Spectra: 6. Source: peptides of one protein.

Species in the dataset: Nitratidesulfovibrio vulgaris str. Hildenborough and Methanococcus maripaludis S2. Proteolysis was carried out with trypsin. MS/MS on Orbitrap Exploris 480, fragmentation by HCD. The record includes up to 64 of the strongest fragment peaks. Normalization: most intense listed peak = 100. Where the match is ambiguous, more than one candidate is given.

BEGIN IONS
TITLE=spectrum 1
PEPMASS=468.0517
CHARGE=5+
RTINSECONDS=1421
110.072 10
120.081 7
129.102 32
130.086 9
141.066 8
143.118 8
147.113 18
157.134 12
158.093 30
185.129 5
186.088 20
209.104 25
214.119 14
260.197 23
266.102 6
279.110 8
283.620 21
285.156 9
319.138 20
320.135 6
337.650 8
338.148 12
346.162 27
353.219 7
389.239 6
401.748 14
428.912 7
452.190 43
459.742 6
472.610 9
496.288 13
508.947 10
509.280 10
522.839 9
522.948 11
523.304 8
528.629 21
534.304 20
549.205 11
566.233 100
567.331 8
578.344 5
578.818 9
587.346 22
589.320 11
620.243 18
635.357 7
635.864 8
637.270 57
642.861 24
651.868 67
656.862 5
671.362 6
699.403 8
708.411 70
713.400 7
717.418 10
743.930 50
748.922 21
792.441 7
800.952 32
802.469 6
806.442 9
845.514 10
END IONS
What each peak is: y1 147.113; y2 260.197; y3 389.239; y5 589.320; y6 717.418; y7 845.514; y10(2+) 587.346; y11(2+) 651.868; y12(2+) 708.411; y12(3+) 472.610; y13(2+) 743.930; y13(3+) 496.288; y14(2+) 800.952; y14(3+) 534.304; y15(3+) 567.331; b2 209.104; b3 338.148; b4 452.190; b5 566.233; b5(2+) 283.620; b6 637.270; b6(2+) 319.138; y1-H2O 129.102; y1-NH3 130.086; y6-H2O 699.403; y10-H2O(2+) 578.344; y11-H2O(2+) 642.861; y14-NH3(2+) 792.441; b3-H2O 320.135; b5-NH3 549.205; b6-NH3 620.243; internal AI-CO 157.134; internal NA-CO 158.093; internal AI 185.129; internal NA 186.088; internal VN 214.119; internal NAV 285.156; Imm-H 110.072
Plausible peptides:
  HAENNAVNAIEEAKKKAEEIK | very high

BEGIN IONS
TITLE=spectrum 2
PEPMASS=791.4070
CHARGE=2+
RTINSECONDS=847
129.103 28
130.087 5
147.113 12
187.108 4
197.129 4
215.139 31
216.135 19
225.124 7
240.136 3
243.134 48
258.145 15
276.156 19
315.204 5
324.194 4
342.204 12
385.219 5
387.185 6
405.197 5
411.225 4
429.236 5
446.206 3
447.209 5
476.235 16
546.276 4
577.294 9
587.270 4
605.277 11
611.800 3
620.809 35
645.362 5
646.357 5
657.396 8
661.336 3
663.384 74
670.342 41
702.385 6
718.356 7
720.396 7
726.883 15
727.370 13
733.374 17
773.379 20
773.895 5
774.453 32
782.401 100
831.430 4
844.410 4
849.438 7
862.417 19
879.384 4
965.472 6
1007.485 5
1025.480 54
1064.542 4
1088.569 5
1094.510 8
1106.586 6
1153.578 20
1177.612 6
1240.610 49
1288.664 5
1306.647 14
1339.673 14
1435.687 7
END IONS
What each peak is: y1 147.113; y2 276.156; y3 405.197; y4 476.235; y5 605.277; y6 733.374; y7 862.417; y8 1025.480; y9 1153.578; y9(2+) 577.294; y10 1240.610; y10(2+) 620.809; y11 1339.673; y11(2+) 670.342; y12(2+) 726.883; b2 243.134; b3 342.204; b4 429.236; b6 720.396; b7 849.438; b9 1106.586; b10 1177.612; b11 1306.647; b12 1435.687; b12(2+) 718.356; y1-H2O 129.103; y1-NH3 130.087; y2-H2O 258.145; y3-H2O 387.185; y5-H2O 587.270; y7-H2O 844.410; y10-H2O(2+) 611.800; y11-H2O(2+) 661.336; b2-H2O 225.124; b3-H2O 324.194; b4-H2O 411.225; b6-H2O 702.385; b7-H2O 831.430; b9-H2O 1088.569; a2 215.139; precursor-H2O(2+) 782.401; internal VS 187.108; internal SK 216.135; internal VSK 315.204
Plausible peptides:
  ELVSKYEKEAEEK | very high

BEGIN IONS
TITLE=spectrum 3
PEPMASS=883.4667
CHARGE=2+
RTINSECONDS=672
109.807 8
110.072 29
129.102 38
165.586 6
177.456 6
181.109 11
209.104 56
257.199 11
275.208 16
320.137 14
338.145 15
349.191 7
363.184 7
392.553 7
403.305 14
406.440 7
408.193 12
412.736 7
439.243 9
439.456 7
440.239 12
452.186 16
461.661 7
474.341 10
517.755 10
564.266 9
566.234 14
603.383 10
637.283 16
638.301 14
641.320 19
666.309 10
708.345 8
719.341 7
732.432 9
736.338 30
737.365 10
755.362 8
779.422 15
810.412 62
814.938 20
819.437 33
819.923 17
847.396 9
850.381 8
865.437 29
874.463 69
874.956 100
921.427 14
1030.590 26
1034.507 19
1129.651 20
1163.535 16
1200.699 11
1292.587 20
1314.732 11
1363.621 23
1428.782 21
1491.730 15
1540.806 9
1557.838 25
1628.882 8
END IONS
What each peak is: y2 275.208; y3 403.305; y4 474.341; y5 603.383; y6 732.432; y9 1030.590; y10 1129.651; y11 1200.699; y12 1314.732; y13 1428.782; y14 1557.838; y14(2+) 779.422; y15 1628.882; y15(2+) 814.938; b2 209.104; b3 338.145; b4 452.186; b5 566.234; b7 736.338; b8 850.381; b9 921.427; b10 1034.507; b10(2+) 517.755; b11 1163.535; b12 1292.587; b13 1363.621; b14 1491.730; b15(2+) 810.412; y1-H2O 129.102; y2-H2O 257.199; y14-NH3 1540.806; b3-H2O 320.137; b14-H2O(2+) 737.365; a2 181.109; a7 708.345; precursor-H2O(2+) 874.463; precursor-NH3(2+) 874.956; Imm-H 110.072
Plausible peptides:
  HAENNAVNAIEEAKKK | very high

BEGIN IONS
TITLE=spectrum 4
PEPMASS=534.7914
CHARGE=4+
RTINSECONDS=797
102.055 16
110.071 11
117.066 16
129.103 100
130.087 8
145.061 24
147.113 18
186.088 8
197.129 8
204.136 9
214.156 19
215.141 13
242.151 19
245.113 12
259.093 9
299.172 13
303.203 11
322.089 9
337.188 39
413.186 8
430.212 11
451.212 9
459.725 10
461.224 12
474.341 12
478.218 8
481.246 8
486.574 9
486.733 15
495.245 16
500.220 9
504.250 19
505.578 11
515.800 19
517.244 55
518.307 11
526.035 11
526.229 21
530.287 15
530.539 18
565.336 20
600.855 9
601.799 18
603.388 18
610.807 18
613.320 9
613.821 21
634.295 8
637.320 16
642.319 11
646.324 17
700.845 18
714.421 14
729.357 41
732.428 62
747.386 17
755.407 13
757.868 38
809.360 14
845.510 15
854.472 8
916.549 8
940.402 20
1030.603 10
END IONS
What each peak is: y1 147.113; y4 474.341; y5 603.388; y6 732.428; y7 845.510; y8 916.549; y9 1030.603; y9(2+) 515.800; y10(2+) 565.336; y11(2+) 600.855; b9(2+) 504.250; b11(2+) 610.807; b12(2+) 646.324; y1-H2O 129.103; y1-NH3 130.087; y6-H2O 714.421; b8-H2O(2+) 459.725; b9-H2O(2+) 495.245; b11-H2O(2+) 601.799; b12-H2O(2+) 637.320; a1 102.055; a2 215.141; precursor-H2O(4+) 530.287; precursor-NH3(4+) 530.539; internal NAI 299.172; Imm-H 110.071
Plausible peptides:
  EIKHAENNAVNAIEEAKKK | very high

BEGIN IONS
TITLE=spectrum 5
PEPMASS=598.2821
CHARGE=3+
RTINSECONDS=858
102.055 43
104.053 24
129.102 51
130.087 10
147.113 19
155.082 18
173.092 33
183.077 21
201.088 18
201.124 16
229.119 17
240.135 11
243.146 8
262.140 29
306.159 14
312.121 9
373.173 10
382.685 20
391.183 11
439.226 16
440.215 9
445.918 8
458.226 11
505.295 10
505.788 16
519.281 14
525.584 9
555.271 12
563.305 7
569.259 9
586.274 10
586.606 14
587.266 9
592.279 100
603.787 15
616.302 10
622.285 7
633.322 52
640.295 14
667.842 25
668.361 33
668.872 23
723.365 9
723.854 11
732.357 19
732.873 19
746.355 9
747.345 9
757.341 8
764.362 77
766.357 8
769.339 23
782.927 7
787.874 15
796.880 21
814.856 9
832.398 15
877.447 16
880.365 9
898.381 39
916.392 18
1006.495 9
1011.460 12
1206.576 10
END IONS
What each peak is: y1 147.113; y2 262.140; y3 391.183; y4 519.281; y5 633.322; y6 764.362; y6(2+) 382.685; y7 877.447; y7(2+) 439.226; y8 1006.495; y10 1206.576; y10(2+) 603.787; y11(2+) 667.842; y12(2+) 732.357; y13(2+) 796.880; y14(2+) 832.398; y14(3+) 555.271; b2 201.088; b5 587.266; b8 916.392; b13(2+) 766.357; y1-H2O 129.102; y1-NH3 130.087; y3-H2O 373.173; y5-NH3 616.302; y6-H2O 746.355; y13-H2O(2+) 787.874; b2-H2O 183.077; b3-H2O 312.121; b5-H2O 569.259; b6-H2O 640.295; b7-H2O 769.339; b8-H2O 898.381; b9-H2O 1011.460; b13-H2O(2+) 757.341; b14-H2O(2+) 814.856; a1 102.055; a2 173.092; precursor-H2O(3+) 592.279; internal NK 243.146; internal AEEK 458.226; Imm-M 104.053
Plausible peptides:
  EAEEKAEEIMNKEDK | very high

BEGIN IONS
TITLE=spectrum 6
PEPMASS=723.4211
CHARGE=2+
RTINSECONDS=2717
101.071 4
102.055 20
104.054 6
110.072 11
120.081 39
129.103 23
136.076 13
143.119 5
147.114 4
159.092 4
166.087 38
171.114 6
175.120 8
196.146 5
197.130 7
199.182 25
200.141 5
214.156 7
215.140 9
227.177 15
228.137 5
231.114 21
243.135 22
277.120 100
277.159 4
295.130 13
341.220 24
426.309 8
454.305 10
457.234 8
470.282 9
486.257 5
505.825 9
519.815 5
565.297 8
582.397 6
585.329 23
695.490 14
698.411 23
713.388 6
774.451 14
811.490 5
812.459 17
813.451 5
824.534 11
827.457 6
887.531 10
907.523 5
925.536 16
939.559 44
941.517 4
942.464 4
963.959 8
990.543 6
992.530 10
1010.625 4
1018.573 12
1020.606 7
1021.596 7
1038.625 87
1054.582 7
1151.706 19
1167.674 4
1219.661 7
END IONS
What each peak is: y1 166.087; y2 295.130; y8 992.530; y10 1219.661; b2 227.177; b3 341.220; b4 454.305; b5 582.397; b6 695.490; b7 824.534; b8 939.559; b8(2+) 470.282; b9 1038.625; b9(2+) 519.815; b10 1151.706; y2-H2O 277.120; b9-H2O 1020.606; b9-NH3 1021.596; a2 199.182; a4 426.309; a9 1010.625; internal LN-CO 200.141; internal LE-CO 215.140; internal LN 228.137; internal LE 243.135; internal LEDV 457.234; internal KLED 486.257; Imm-E 102.055; Imm-F 120.081
Plausible peptides:
  ILNIKLEDVIEF | very high

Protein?
A1A0 ATPase, subunit H (atpH, Q6LYF3, Methanococcus maripaludis).

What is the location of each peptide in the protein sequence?
EIKHAENNAVNAIEEAKKK (9-27), HAENNAVNAIEEAKKK (12-27), HAENNAVNAIEEAKKKAEEIK (12-32), ELVSKYEKEAEEK (56-68), EAEEKAEEIMNKEDK (64-78), ILNIKLEDVIEF (91-102).

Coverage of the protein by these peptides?
Residue count: 59 covered of 102 total (58%).